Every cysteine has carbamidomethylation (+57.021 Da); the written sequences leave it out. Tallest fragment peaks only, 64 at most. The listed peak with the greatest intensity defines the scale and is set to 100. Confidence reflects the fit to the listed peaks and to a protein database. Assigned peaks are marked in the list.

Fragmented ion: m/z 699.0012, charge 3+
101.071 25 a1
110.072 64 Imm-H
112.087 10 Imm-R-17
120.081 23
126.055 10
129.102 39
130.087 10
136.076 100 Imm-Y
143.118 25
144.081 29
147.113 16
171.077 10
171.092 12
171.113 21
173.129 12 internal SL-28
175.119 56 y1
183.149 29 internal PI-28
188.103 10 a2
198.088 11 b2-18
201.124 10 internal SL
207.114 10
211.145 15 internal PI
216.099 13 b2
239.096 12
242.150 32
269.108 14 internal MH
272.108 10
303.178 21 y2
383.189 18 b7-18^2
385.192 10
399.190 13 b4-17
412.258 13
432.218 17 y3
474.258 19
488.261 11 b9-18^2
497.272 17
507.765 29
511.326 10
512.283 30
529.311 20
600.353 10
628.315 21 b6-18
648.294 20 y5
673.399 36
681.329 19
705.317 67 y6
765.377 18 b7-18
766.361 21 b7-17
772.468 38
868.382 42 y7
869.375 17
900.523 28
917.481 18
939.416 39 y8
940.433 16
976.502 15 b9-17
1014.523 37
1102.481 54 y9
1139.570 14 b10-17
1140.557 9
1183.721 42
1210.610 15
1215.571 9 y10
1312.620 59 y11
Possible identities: {"QSSLVMHPIYAYGSEEQR": 0.99}
Formula: C91H139N25O30S | Theoretical neutral mass: 2093.9840 Da | Matched intensity: 54% | Cleavages seen: 11 of 17 | Protein: Glutaryl-CoA dehydrogenase, mitochondrial (GCDH, Q92947) | Position in protein: 144-161 | Protein's organism: Homo sapiens | Measured neutral mass: 2093.982 Da | Residues whose order the peaks leave open: Q1-S2, S3-H7, S14-E15

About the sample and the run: The sample was sourced from Homo sapiens. Sample details: material: liver tissue; method: LC-MS/MS, Q Exactive HF. Fragmentation mode: HCD.